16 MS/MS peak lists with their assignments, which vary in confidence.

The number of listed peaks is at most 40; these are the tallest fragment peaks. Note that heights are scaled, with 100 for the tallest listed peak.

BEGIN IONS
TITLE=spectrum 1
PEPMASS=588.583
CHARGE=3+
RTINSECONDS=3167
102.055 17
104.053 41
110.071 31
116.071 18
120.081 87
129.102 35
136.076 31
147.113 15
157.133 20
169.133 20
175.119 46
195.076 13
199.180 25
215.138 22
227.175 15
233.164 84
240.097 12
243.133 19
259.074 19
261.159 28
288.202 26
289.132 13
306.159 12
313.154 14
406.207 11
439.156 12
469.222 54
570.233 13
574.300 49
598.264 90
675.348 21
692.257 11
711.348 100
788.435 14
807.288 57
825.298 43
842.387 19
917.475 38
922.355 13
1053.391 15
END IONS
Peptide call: EQEHADDPMLEYMR
Assignment confidence: 99%
Alternative assignments: none found
Matched intensity: 54%
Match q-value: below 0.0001
Source protein: BUD13 homolog (anon-WO0118547.376, Q9VC60)
Protein's organism: Drosophila melanogaster
Ions assigned:
mz,ion
711.348,y(5)+
598.264,y(4)+
807.288,b(7)-H2O+
469.222,y(3)+
175.119,y(1)+
825.298,b(7)+
104.053,imm M
136.076,imm Y
110.071,imm H
215.138,int LE-CO
243.133,int LE
842.387,y(6)+
102.055,a(1)+
1053.391,b(9)+
289.132,y(2)-NH3+
922.355,b(8)+
439.156,int HADD
240.097,b(2)-H2O+
306.159,y(2)+
692.257,b(6)-H2O+

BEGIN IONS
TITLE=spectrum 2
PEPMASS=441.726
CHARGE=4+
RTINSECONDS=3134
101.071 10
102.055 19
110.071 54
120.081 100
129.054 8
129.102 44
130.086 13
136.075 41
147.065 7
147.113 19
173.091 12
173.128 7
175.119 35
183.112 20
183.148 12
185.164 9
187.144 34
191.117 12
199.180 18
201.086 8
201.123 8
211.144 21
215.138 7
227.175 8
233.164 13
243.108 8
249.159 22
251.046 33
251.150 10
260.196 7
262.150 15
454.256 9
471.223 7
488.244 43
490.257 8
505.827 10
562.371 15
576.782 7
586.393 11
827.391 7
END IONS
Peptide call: LNQVLHTFAHDPESR
Assignment confidence: 60%
Alternative assignments: none found
Ions assigned:
mz,ion
120.081,imm F
110.071,imm H
488.244,y(4)+
175.119,y(1)+
102.055,imm E
262.150,y(2)+
101.071,imm Q
471.223,y(4)-NH3+

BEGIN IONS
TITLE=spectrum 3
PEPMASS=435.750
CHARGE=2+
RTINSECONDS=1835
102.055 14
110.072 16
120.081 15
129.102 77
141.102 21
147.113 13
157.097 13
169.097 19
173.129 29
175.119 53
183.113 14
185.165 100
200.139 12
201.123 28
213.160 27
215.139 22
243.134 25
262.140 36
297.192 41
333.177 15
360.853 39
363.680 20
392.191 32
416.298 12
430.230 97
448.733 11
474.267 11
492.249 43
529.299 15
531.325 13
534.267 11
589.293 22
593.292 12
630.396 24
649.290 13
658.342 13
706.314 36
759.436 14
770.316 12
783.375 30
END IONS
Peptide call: VIEVPAKD
Assignment confidence: 99%
Alternative assignments: none found
Matched intensity: 33%
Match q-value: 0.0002
Source protein: Inactive selenide, water dikinase-like protein (Sps1, O18373)
Protein's organism: Drosophila melanogaster
Ions assigned:
mz,ion
185.165,a(2)+
430.230,y(4)+
297.192,int PAK
262.140,y(2)+
213.160,b(2)+
529.299,y(5)+
333.177,y(3)+
102.055,imm E
658.342,y(6)+

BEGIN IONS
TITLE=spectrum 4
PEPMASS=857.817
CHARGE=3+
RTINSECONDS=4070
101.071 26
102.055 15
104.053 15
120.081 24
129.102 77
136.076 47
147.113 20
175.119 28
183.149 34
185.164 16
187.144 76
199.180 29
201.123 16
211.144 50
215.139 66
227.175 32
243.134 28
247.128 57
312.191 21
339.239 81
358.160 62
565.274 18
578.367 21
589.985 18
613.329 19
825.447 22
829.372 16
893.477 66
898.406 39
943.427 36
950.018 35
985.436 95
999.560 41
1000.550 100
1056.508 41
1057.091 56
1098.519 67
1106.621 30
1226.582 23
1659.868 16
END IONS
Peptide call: TLPIKPAAPEPSSRPIESQIVILD
Assignment confidence: 90%
Alternative assignments: none found
Matched intensity: 35%
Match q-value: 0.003
Source protein: Metastasis-associated protein MTA3 (MTA1-like, A0A0B4KG70)
Protein's organism: Drosophila melanogaster
Ions assigned:
mz,ion
1000.550,b(19)++
339.239,int PIK
187.144,a(2)+
215.139,b(2)+
247.128,y(2)+
1057.091,b(20)++
1106.621,b(21)++
101.071,imm Q
312.191,b(3)+
578.367,int PIKPAA
102.055,imm E

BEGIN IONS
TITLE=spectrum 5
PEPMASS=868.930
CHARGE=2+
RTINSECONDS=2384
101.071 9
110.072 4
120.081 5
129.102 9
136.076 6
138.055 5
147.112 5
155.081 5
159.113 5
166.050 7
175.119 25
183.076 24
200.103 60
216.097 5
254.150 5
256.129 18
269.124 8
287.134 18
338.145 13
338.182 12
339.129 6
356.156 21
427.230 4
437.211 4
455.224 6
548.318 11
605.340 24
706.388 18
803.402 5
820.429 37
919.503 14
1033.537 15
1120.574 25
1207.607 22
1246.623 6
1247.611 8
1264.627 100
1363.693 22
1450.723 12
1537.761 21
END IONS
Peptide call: AQSSVGSSNVNTGPLYR
Assignment confidence: 99%
Alternative assignments: none found
Matched intensity: 88%
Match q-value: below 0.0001
Source protein: Eukaryotic translation initiation factor 4G1, isoform B (eIF4G1, A8DZ29)
Protein's organism: Drosophila melanogaster
Ions assigned:
mz,ion
1264.627,y(12)+
200.103,b(2)+
820.429,y(7)+
1120.574,y(10)+
175.119,y(1)+
605.340,y(5)+
183.076,b(2)-NH3+
1207.607,y(11)+
1363.693,y(13)+
1537.761,y(15)+
356.156,b(4)-H2O+
256.129,int TGP
287.134,b(3)+
706.388,y(6)+
1033.537,y(9)+
919.503,y(8)+
338.182,y(2)+
1450.723,y(14)+
548.318,y(4)+
101.071,imm Q
269.124,b(3)-H2O+
1247.611,y(12)-NH3+
1246.623,y(12)-H2O+
455.224,b(5)-H2O+
136.076,imm Y
216.097,int QS
803.402,y(7)-NH3+
155.081,int GP

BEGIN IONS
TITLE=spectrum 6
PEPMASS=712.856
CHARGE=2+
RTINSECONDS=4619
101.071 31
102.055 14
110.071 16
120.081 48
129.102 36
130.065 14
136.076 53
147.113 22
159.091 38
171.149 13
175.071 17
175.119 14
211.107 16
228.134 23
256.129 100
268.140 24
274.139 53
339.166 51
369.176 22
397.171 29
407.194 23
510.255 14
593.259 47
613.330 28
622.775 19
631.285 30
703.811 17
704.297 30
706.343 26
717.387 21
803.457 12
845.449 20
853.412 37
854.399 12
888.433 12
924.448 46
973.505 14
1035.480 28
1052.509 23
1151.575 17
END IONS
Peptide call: SSVVQAFLGEMEK
Assignment confidence: 99%
Alternative assignments: none found
Matched intensity: 53%
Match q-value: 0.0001
Source protein: ABC-type glutathione-S-conjugate transporter (MRP, Q7KTC0)
Protein's organism: Drosophila melanogaster
Ions assigned:
mz,ion
256.129,b(3)-H2O+
274.139,b(3)+
120.081,imm F
593.259,y(5)+
924.448,y(8)+
853.412,y(7)+
129.102,y(1)-H2O+
101.071,imm Q
1035.480,y(9)-NH3+
706.343,y(6)+
228.134,int VQ
1052.509,y(9)+
407.194,y(3)+
147.113,y(1)+
1151.575,y(10)+
175.071,b(2)+
102.055,imm E

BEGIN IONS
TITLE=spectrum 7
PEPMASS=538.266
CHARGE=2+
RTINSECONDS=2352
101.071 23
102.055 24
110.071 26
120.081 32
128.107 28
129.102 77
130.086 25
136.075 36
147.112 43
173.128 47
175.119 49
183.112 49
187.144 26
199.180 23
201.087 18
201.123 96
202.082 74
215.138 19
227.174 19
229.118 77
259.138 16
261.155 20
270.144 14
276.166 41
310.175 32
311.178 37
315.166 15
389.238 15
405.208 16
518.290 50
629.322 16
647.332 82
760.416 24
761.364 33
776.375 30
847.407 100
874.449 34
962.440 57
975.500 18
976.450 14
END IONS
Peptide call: LDAEELETR
Assignment confidence: 99%
Alternative assignments: none found
Matched intensity: 47%
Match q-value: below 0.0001
Source protein: Nucleosome-remodeling factor subunit NURF301 (E(bx), Q9W0T1)
Protein's organism: Drosophila melanogaster
Ions assigned:
mz,ion
847.407,y(7)+
201.123,a(2)+
647.332,y(5)+
229.118,b(2)+
962.440,y(8)+
518.290,y(4)+
175.119,y(1)+
276.166,y(2)+
776.375,y(6)+
102.055,imm E
201.087,int AE
629.322,y(5)-H2O+
405.208,y(3)+
259.138,y(2)-NH3+
315.166,y(5)-H2O++

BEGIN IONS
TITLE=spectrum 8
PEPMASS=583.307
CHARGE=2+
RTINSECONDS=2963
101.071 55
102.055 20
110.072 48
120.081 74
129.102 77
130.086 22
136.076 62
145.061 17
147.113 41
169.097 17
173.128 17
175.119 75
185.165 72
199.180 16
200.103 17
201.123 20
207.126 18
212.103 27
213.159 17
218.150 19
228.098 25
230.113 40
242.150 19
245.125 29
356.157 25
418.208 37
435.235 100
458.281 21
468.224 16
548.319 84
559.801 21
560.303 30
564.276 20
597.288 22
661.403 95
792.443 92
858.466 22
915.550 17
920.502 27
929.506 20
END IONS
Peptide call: SGTQMILPYR
Assignment confidence: 99%
Alternative assignments: none found
Matched intensity: 51%
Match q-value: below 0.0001
Ions assigned:
mz,ion
435.235,y(3)+
661.403,y(5)+
792.443,y(6)+
548.319,y(4)+
175.119,y(1)+
136.076,imm Y
101.071,imm Q
230.113,int TQ
418.208,y(3)-NH3+
212.103,int TQ-H2O
920.502,y(7)+
228.098,b(3)-H2O+
356.157,b(4)-H2O+
145.061,b(2)+

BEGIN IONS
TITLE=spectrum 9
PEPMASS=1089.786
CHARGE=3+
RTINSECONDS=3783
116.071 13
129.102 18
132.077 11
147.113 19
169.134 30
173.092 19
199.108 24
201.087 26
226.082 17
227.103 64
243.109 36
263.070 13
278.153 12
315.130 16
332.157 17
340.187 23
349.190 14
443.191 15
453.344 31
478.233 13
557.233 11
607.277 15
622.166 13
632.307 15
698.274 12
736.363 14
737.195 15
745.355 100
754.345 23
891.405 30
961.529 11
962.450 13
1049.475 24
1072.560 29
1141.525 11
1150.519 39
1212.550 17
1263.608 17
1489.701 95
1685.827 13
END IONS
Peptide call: AENQNSAMDM[Oxidation]DEDDPVPEITSAHFEEAMK
Assignment confidence: 50%
Alternative assignments: AENQNSAM[Oxidation]DMDEDDPVPEITSAHFEEAMK (confidence 45%)
Ions assigned (top candidate):
mz,ion
745.355,y(13)++
1489.701,y(13)+
227.103,int PE
1150.519,y(10)+
243.109,int NQ
891.405,y(7)+
201.087,b(2)+
1049.475,y(9)+
199.108,int PE-CO
754.345,y(6)+
340.187,int PEI
173.092,a(2)+
147.113,y(1)+
129.102,y(1)-H2O+
1263.608,y(11)+
315.130,b(3)+
607.277,y(5)+
632.307,y(11)++
443.191,b(4)+
349.190,y(3)+
962.450,y(8)+
478.233,y(4)+
1685.827,y(15)+
263.070,int DM[Oxidation]
278.153,y(2)+
698.274,b(7)-NH3+
557.233,b(5)+

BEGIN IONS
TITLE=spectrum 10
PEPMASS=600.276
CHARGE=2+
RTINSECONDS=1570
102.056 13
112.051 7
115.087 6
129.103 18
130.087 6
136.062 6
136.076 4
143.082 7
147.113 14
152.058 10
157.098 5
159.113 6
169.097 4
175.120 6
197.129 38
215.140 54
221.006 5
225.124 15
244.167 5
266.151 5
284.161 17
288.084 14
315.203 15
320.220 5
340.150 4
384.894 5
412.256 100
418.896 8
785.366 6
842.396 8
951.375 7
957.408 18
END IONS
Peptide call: ELDGDEEPPAK
Assignment confidence: 99%
Alternative assignments: none found
Matched intensity: 67%
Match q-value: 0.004
Source protein: Fl(2)d-associated complex component (Flacc, Q9VWN4)
Protein's organism: Drosophila melanogaster
Ions assigned:
mz,ion
412.256,y(4)+
215.140,a(2)+
957.408,y(9)+
129.103,y(1)-H2O+
315.203,y(3)+
225.124,b(2)-H2O+
147.113,y(1)+
288.084,int DGD
102.056,a(1)+
842.396,y(8)+
785.366,y(7)+
130.087,y(1)-NH3+
266.151,int PPA
340.150,b(3)-H2O+
169.097,int PA

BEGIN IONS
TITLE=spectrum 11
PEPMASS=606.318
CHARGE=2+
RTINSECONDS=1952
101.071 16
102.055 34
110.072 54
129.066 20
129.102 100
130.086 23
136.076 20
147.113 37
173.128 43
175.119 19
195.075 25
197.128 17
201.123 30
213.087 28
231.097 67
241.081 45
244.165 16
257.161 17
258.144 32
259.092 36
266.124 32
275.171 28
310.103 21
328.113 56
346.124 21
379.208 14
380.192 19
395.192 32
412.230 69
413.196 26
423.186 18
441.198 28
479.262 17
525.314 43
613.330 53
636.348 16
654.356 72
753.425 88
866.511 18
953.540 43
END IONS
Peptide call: EESLVELHQK
Assignment confidence: 99%
Alternative assignments: none found
Matched intensity: 79%
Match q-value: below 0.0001
Source protein: RE07395p (CG3641, Q8SZC1)
Protein's organism: Drosophila melanogaster
Ions assigned:
mz,ion
129.102,y(1)-H2O+
753.425,y(6)+
654.356,y(5)+
412.230,y(3)+
231.097,a(2)+
328.113,b(3)-H2O+
110.072,imm H
241.081,b(2)-H2O+
525.314,y(4)+
173.128,int SL-CO
953.540,y(8)+
147.113,y(1)+
259.092,b(2)+
102.055,a(1)+
258.144,y(2)-NH3+
266.124,int HQ
201.123,int SL
275.171,y(2)+
441.198,b(4)-H2O+
130.086,y(1)-NH3+
346.124,b(3)+
380.192,int ELH
866.511,y(7)+
257.161,y(2)-H2O+
479.262,int VELH
636.348,y(5)-H2O+
101.071,imm Q
379.208,int LHQ

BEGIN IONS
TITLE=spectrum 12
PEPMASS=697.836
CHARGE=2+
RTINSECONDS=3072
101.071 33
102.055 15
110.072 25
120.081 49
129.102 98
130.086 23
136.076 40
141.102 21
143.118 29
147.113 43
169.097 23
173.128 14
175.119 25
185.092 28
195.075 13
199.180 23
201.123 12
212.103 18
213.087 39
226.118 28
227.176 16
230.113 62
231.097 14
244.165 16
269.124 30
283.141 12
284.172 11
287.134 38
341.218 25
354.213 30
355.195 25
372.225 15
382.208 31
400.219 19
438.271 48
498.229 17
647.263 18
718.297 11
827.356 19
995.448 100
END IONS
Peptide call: QTGIPASEFDAMK
Assignment confidence: 90%
Alternative assignments: none found
Matched intensity: 61%
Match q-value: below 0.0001
Ions assigned:
mz,ion
995.448,y(9)+
129.102,y(1)-H2O+
230.113,b(2)+
120.081,imm F
147.113,y(1)+
213.087,b(2)-NH3+
287.134,b(3)+
101.071,a(1)+
382.208,b(4)-H2O+
269.124,b(3)-H2O+
130.086,y(1)-NH3+
169.097,int PA
141.102,int PA-CO
827.356,y(7)+
400.219,b(4)+
647.263,int PASEFD
212.103,b(2)-H2O+
498.229,y(9)++
372.225,a(4)+
102.055,imm E

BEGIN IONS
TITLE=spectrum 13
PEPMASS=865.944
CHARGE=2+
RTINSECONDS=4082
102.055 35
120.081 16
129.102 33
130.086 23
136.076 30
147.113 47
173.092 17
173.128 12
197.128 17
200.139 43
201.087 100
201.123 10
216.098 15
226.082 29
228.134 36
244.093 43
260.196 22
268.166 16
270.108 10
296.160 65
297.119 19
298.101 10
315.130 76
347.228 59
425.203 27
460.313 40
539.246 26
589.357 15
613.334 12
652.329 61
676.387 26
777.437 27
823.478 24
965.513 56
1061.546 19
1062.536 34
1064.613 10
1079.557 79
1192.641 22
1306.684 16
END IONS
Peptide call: [Gln->pyro-Glu]-QIAENLNTSTSELSLK
Assignment confidence: 99%
Alternative assignments: none found
Matched intensity: 91%
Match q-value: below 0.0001
Source protein: Biogenesis of lysosome-related organelles complex 1 subunit 2 (Blos2, Q9VTE0)
Protein's organism: Drosophila melanogaster
Ions assigned:
mz,ion
201.087,int AE
1079.557,y(10)+
315.130,int AEN
296.160,b(3)+
652.329,b(6)+
347.228,y(3)+
965.513,y(9)+
147.113,y(1)+
244.093,int EN
200.139,int NL-CO
460.313,y(4)+
228.134,int NL
102.055,imm E
1062.536,y(10)-NH3+
129.102,y(1)-H2O+
226.082,int EN-H2O
777.437,y(7)+
425.203,b(4)+
676.387,y(6)+
539.246,b(5)+
130.086,y(1)-NH3+
260.196,y(2)+
1192.641,y(11)+
1061.546,y(10)-H2O+
297.119,int AEN-H2O
197.128,a(2)+
173.092,int AE-CO
1306.684,y(12)+
268.166,a(3)+
589.357,y(5)+
216.098,int NT
173.128,int LS-CO
201.123,int LS

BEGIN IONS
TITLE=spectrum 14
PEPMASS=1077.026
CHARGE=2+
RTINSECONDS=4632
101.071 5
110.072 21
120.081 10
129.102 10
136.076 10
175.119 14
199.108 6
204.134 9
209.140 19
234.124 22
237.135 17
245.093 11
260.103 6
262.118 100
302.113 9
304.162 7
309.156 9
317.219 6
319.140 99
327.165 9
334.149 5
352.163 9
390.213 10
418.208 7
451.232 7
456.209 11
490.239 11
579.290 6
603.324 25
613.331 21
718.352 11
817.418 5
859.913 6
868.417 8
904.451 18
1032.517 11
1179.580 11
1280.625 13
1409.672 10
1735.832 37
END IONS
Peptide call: NFGVPTQETFQSVDLWER
Assignment confidence: 90%
Alternative assignments: none found
Matched intensity: 76%
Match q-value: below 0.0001
Source protein: Transgelin (Chd64, Q9VZI1)
Protein's organism: Drosophila melanogaster
Ions assigned:
mz,ion
262.118,b(2)+
319.140,b(3)+
1735.832,y(14)+
603.324,y(4)+
234.124,a(2)+
904.451,y(7)+
175.119,y(1)+
1280.625,y(10)+
490.239,y(3)+
245.093,b(2)-NH3+
718.352,y(5)+
1032.517,y(8)+
1179.580,y(9)+
456.209,int PTQE
390.213,a(4)+
1409.672,y(11)+
120.081,imm F
327.165,int PTQ
302.113,b(3)-NH3+
309.156,int PTQ-H2O
868.417,y(14)++
418.208,b(4)+
304.162,y(2)+
199.108,int PT
101.071,imm Q
817.418,y(6)+

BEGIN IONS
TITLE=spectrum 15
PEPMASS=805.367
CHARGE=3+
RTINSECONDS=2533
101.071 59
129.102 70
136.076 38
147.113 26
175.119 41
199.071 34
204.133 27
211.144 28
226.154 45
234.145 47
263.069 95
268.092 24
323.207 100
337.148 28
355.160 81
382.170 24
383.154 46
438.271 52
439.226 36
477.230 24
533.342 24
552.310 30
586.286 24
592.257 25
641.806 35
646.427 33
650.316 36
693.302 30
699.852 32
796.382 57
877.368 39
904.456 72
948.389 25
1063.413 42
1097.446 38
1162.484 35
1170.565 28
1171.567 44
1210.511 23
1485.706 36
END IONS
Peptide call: M[Oxidation]DTGDAPPKPLIVDDEEQQDGK
Assignment confidence: 90%
Alternative assignments: none found
Matched intensity: 41%
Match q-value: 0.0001
Source protein: Probable ATP-dependent RNA helicase DDX23 (Dmel\CG10333, Q9VJ74)
Protein's organism: Drosophila melanogaster
Ions assigned:
mz,ion
323.207,int PPK
263.069,b(2)+
904.456,y(16)++
129.102,y(1)-H2O+
101.071,imm Q
1063.413,y(9)+
1485.706,y(13)+
1162.484,y(10)+
199.071,b(2)-CH4SO+
646.427,int PPKPLI
204.133,y(2)+
147.113,y(1)+
948.389,y(8)+
533.342,int PPKPL

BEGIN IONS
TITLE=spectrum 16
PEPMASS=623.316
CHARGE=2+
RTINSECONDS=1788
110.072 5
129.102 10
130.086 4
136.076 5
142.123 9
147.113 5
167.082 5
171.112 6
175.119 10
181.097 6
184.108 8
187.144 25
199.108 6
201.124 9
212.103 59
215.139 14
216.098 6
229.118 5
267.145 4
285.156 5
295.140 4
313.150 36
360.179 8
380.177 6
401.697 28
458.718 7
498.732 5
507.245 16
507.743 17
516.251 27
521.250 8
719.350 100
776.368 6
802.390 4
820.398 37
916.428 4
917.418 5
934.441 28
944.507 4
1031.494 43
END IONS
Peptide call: ITPNTPTSQMR
Assignment confidence: 99%
Alternative assignments: none found
Matched intensity: 85%
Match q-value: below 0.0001
Ions assigned:
mz,ion
719.350,y(6)+
212.103,int PN
1031.494,y(9)+
820.398,y(7)+
313.150,int TPN
401.697,y(7)-H2O++
934.441,y(8)+
516.251,y(9)++
187.144,a(2)+
507.743,y(9)-H2O++ 13C
507.245,y(9)-H2O++
215.139,b(2)+
175.119,y(1)+
360.179,y(6)++
521.250,y(4)+
184.108,int PN-CO
458.718,y(8)-H2O++
199.108,int TP
216.098,int NT
181.097,int TP-H2O
171.112,int TP-CO
917.418,y(8)-NH3+
916.428,y(8)-H2O+
802.390,y(7)-H2O+
295.140,int TPN-H2O

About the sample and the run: Species sampled: Drosophila melanogaster. Protein cleavage by trypsin. Instrument used: Q Exactive. Fragmentation used: HCD.